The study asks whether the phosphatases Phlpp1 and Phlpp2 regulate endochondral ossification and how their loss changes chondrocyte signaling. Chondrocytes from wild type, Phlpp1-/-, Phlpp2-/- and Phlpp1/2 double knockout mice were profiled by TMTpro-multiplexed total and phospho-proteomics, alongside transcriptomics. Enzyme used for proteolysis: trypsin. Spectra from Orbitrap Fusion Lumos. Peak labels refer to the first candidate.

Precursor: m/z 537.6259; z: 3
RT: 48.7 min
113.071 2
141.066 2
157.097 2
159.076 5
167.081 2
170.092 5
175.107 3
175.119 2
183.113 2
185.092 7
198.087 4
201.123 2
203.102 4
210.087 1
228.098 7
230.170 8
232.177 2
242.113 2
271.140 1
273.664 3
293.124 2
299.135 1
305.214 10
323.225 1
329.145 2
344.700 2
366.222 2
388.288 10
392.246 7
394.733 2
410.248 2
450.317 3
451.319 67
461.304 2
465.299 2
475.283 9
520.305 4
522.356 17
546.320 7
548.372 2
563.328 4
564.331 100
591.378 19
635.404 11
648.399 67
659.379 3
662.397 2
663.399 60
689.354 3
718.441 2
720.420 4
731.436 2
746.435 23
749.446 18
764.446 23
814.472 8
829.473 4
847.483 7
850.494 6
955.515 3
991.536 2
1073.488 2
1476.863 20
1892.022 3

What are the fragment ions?
- y1 +K(+304.21), 451.319
- y2 +A, 522.356
- y3 +S(+79.97), 689.354
- b1 +(+304.21)-S, 392.246
- b3 +TA, 564.331
- b4 +V, 663.399
- b5 +T, 764.446
- y3-H3PO4, 591.378
- y4-H3PO4, 648.399
- y5-H3PO4, 749.446
- y6-H3PO4, 850.494
- b2-H2O, 475.283
- b3-H2O, 546.320
- b5-H2O, 746.435
- b6-H2O, 847.483
- b8-H3PO4, 991.536
- a2, 465.299
- a4, 635.404
- int(TG-H2O), 141.066
- int(TG), 159.076
- int(TT-CO), 175.107
- int(VT-H2O), 183.113
- int(TT-H2O), 185.092
- int(VT), 201.123
- int(TT), 203.102
- tag ion, 305.214

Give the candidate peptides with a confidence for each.
(+304.21)-STAVTTGS(+79.97)AK(+304.21) 0.99

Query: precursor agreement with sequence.
Error in ppm: -0.9 (calculated m/z 537.6264).

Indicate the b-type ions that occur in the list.
b1, b3, b4 and b5.

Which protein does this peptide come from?
RNA-binding protein Raly (Raly, Q64012), residues 170 to 179.

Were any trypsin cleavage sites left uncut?
Zero missed sites.